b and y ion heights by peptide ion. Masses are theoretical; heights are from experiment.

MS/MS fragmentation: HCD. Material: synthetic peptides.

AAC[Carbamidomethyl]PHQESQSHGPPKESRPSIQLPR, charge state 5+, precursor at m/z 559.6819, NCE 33
pic 143.081 / 49.3 <b(2)>
pic 175.119 / 6.7 <y(1)>
pic 272.172 / 7.7 <y(2)>
pic 303.112 / 19.8 <b(3)>
pic 385.256 / 3.8 <y(3)>
pic 469.940 / 4.5 <y(12)^3+>
pic 502.291 / 42.5 <y(13)^3+>
pic 513.314 / 5.1 <y(4)>
pic 521.298 / 24.1 <y(14)^3+>
pic 527.312 / 64.7 <y(9)^2+>
pic 537.224 / 5.8 <b(5)>
pic 566.985 / 24.0 <y(15)^3+>
pic 591.833 / 23.6 <y(10)^2+>
pic 595.995 / 26.6 <y(16)^3+>
pic 655.881 / 9.4 <y(11)^2+>
pic 667.692 / 26.1 <y(18)^3+>
pic 704.407 / 64.6 <y(12)^2+>
pic 710.707 / 43.9 <y(19)^3+>
pic 752.933 / 77.1 <y(13)^2+>
pic 781.444 / 100.0 <y(14)^2+>
pic 799.079 / 44.1 <y(21)^3+>
pic 810.483 / 12.2 <y(7)>
pic 831.430 / 52.0 <y(22)^3+>
pic 849.974 / 13.2 <y(15)^2+>
pic 893.490 / 11.0 <y(16)^2+>
pic 1129.585 / 4.5 <y(20)^2+>

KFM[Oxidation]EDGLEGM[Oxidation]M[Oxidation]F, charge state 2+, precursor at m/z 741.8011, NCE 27
pic 166.086 / 2.6 <y(1)>
pic 276.171 / 7.1 <b(2)>
pic 313.122 / 100.0 <y(2)>
pic 423.206 / 10.1 <b(3)>
pic 460.157 / 15.7 <y(3)>
pic 483.715 / 1.7 <b(8)^2+>
pic 512.226 / 21.0 <b(9)^2+>
pic 517.179 / 36.1 <y(4)>
pic 552.249 / 12.2 <b(4)>
pic 585.744 / 36.8 <b(10)^2+>
pic 646.221 / 10.7 <y(5)>
pic 659.262 / 14.3 <b(11)^2+>
pic 667.276 / 20.2 <b(5)>
pic 724.297 / 11.2 <b(6)>
pic 759.305 / 2.6 <y(6)>
pic 816.327 / 6.4 <y(7)>
pic 837.381 / 44.4 <b(7)>
pic 931.354 / 5.8 <y(8)>
pic 966.424 / 65.7 <b(8)>
pic 1023.445 / 34.2 <b(9)>
pic 1060.396 / 2.3 <y(9)>
pic 1170.481 / 46.3 <b(10)>
pic 1317.516 / 2.5 <b(11)>

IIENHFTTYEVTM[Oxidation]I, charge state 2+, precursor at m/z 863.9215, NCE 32
pic 227.175 / 19.5 <b(2)>
pic 279.137 / 85.8 <y(2)>
pic 380.185 / 74.2 <y(3)>
pic 470.261 / 5.1 <b(4)>
pic 607.320 / 33.8 <b(5)>
pic 624.798 / 7.7 <b(10)^2+>
pic 724.856 / 10.5 <b(12)^2+>
pic 754.388 / 50.0 <b(6)>
pic 855.436 / 38.4 <b(7)>
pic 956.484 / 21.1 <b(8)>
pic 1119.547 / 33.3 <b(9)>
pic 1248.589 / 100.0 <b(10)>
pic 1347.658 / 33.4 <b(11)>

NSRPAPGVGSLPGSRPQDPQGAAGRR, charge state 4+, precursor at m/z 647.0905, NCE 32
pic 130.085 / 2.2 <y(3)^3+>
pic 175.119 / 14.3 <y(1)>
pic 202.082 / 0.9 <b(2)>
pic 294.172 / 2.5 <y(6)^2+>
pic 340.677 / 2.3 <b(7)^2+>
pic 358.183 / 5.8 <b(3)>
pic 390.212 / 5.1 <b(8)^2+>
pic 406.728 / 100.0 <y(8)^2+>
pic 418.722 / 6.4 <b(9)^2+>
pic 459.279 / 2.2 <y(4)>
pic 462.238 / 3.9 <b(10)^2+>
pic 517.270 / 13.3 <y(15)^3+>
pic 526.273 / 4.9 <b(5)>
pic 554.964 / 1.4 <y(16)^3+>
pic 576.797 / 1.8 <y(11)^2+>
pic 587.337 / 3.9 <y(6)>
pic 602.982 / 3.0 <y(18)^3+>
pic 624.322 / 1.4 <b(19)^3+>
pic 680.347 / 13.0 <b(7)>
pic 687.363 / 5.3 <y(21)^3+>
pic 698.364 / 3.1 <y(13)^2+>
pic 715.396 / 1.2 <y(7)>
pic 717.384 / 2.5 <b(15)^2+>
pic 726.874 / 1.4 <y(14)^2+>
pic 775.401 / 31.8 <y(15)^2+>
pic 779.416 / 3.9 <b(8)>
pic 795.427 / 3.3 <y(24)^3+>
pic 812.449 / 8.1 <y(8)>
pic 831.943 / 1.5 <y(16)^2+>
pic 836.437 / 5.2 <b(9)>
pic 887.453 / 51.4 <b(18)^2+>
pic 903.970 / 2.6 <y(18)^2+>
pic 923.469 / 10.6 <b(10)>
pic 1036.553 / 4.4 <b(11)>

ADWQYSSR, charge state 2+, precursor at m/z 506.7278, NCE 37
pic 175.119 / 20.7 <y(1)>
pic 187.071 / 8.8 <b(2)>
pic 256.627 / 0.2 <y(4)^2+>
pic 262.151 / 10.2 <y(2)>
pic 320.656 / 0.3 <y(5)^2+>
pic 349.183 / 37.1 <y(3)>
pic 373.151 / 4.3 <b(3)>
pic 413.696 / 0.6 <y(6)^2+>
pic 501.209 / 0.8 <b(4)>
pic 512.246 / 100.0 <y(4)>
pic 640.305 / 63.1 <y(5)>
pic 664.273 / 0.3 <b(5)>
pic 826.384 / 19.7 <y(6)>
pic 941.411 / 4.3 <y(7)>

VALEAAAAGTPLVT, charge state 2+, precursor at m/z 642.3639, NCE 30
pic 120.066 / 36.6 <y(1)>
pic 171.113 / 49.6 <b(2)>
pic 219.134 / 81.7 <y(2)>
pic 284.197 / 30.1 <b(3)>
pic 332.218 / 1.6 <y(3)>
pic 413.239 / 22.7 <b(4)>
pic 429.271 / 100.0 <y(4)>
pic 484.277 / 23.6 <b(5)>
pic 530.318 / 6.8 <y(5)>
pic 555.314 / 50.0 <b(6)>
pic 587.340 / 1.8 <y(6)>
pic 626.351 / 63.0 <b(7)>
pic 658.377 / 10.8 <y(7)>
pic 697.388 / 60.8 <b(8)>
pic 729.414 / 3.4 <y(8)>
pic 754.409 / 32.5 <b(9)>
pic 855.457 / 77.2 <b(10)>
pic 871.488 / 1.4 <y(10)>
pic 952.510 / 3.3 <b(11)>
pic 1065.594 / 12.3 <b(12)>

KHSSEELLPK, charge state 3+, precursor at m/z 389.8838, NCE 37
pic 147.113 / 31.0 <y(1)>
pic 177.100 / 0.8 <b(3)^2+>
pic 244.166 / 100.0 <y(2)>
pic 266.161 / 8.5 <b(2)>
pic 285.138 / 0.7 <b(5)^2+>
pic 349.659 / 2.0 <b(6)^2+>
pic 353.193 / 2.8 <b(3)>
pic 357.250 / 7.4 <y(3)>
pic 406.201 / 0.9 <b(7)^2+>
pic 440.225 / 1.3 <b(4)>
pic 470.334 / 1.4 <y(4)>
pic 569.268 / 3.5 <b(5)>
pic 599.376 / 1.4 <y(5)>
pic 698.310 / 5.7 <b(6)>
pic 811.394 / 1.9 <b(7)>

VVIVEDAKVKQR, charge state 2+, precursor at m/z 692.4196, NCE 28
pic 175.119 / 6.8 <y(1)>
pic 199.144 / 46.8 <b(2)>
pic 303.178 / 6.3 <y(2)>
pic 312.228 / 36.5 <b(3)>
pic 365.240 / 2.6 <y(6)^2+>
pic 411.297 / 7.8 <b(4)>
pic 422.754 / 3.6 <y(7)^2+>
pic 431.272 / 13.0 <y(3)>
pic 487.275 / 10.4 <y(8)^2+>
pic 530.341 / 13.7 <y(4)>
pic 536.809 / 40.9 <y(9)^2+>
pic 540.339 / 4.1 <b(5)>
pic 593.351 / 100.0 <y(10)^2+>
pic 642.885 / 20.9 <y(11)^2+>
pic 655.366 / 4.9 <b(6)>
pic 658.436 / 10.6 <y(5)>
pic 726.403 / 3.6 <b(7)>
pic 729.473 / 21.1 <y(6)>
pic 844.500 / 24.5 <y(7)>
pic 854.498 / 2.2 <b(8)>
pic 953.567 / 6.3 <b(9)>
pic 973.543 / 46.1 <y(8)>
pic 1072.611 / 36.6 <y(9)>
pic 1081.662 / 1.7 <b(10)>
pic 1185.695 / 24.9 <y(10)>
pic 1209.720 / 2.0 <b(11)>
pic 1284.763 / 0.8 <y(11)>

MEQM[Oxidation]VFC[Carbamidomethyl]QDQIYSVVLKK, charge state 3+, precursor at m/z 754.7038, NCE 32
pic 147.113 / 14.5 <y(1)>
pic 261.090 / 32.7 <b(2)>
pic 275.208 / 27.0 <y(2)>
pic 388.292 / 31.5 <y(3)>
pic 389.149 / 28.0 <b(3)>
pic 418.766 / 5.9 <y(7)^2+>
pic 475.308 / 1.9 <y(8)^2+>
pic 487.360 / 27.9 <y(4)>
pic 536.184 / 29.6 <b(4)>
pic 586.429 / 12.0 <y(5)>
pic 596.850 / 4.1 <y(10)^2+>
pic 635.253 / 35.9 <b(5)>
pic 660.880 / 6.1 <y(11)^2+>
pic 673.461 / 45.8 <y(6)>
pic 740.895 / 20.3 <y(12)^2+>
pic 782.321 / 19.2 <b(6)>
pic 814.429 / 31.9 <y(13)^2+>
pic 836.524 / 100.0 <y(7)>
pic 863.963 / 14.5 <y(14)^2+>
pic 937.481 / 11.4 <y(15)^2+>
pic 942.352 / 4.9 <b(7)>
pic 949.608 / 35.1 <y(8)>
pic 1001.510 / 5.8 <y(16)^2+>
pic 1077.667 / 12.7 <y(9)>
pic 1185.437 / 5.1 <b(9)>
pic 1192.694 / 17.7 <y(10)>
pic 1313.496 / 2.3 <b(10)>
pic 1320.752 / 7.7 <y(11)>
pic 1480.783 / 2.6 <y(12)>

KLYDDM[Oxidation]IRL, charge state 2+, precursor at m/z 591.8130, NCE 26
pic 242.186 / 14.0 <b(2)>
pic 288.203 / 2.4 <y(2)>
pic 401.287 / 2.4 <y(3)>
pic 405.250 / 5.0 <b(3)>
pic 471.223 / 1.5 <y(7)^2+>
pic 520.277 / 11.7 <b(4)>
pic 526.266 / 6.5 <b(8)^2+>
pic 548.323 / 9.1 <y(4)>
pic 635.304 / 6.5 <b(5)>
pic 663.349 / 15.9 <y(5)>
pic 778.376 / 19.9 <y(6)>
pic 895.423 / 2.6 <b(7)>
pic 941.440 / 100.0 <y(7)>
pic 1054.524 / 54.3 <y(8)>

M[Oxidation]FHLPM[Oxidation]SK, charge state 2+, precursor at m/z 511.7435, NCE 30
pic 147.113 / 15.3 <y(1)>
pic 234.145 / 15.4 <y(2)>
pic 295.111 / 12.2 <b(2)>
pic 364.692 / 69.5 <y(6)^2+>
pic 381.180 / 4.4 <y(3)>
pic 395.175 / 1.1 <b(6)^2+>
pic 432.170 / 44.1 <b(3)>
pic 438.226 / 10.7 <y(7)^2+>
pic 478.233 / 100.0 <y(4)>
pic 545.254 / 30.3 <b(4)>
pic 591.317 / 43.6 <y(5)>
pic 728.376 / 37.2 <y(6)>
pic 789.342 / 6.1 <b(6)>
pic 875.444 / 7.8 <y(7)>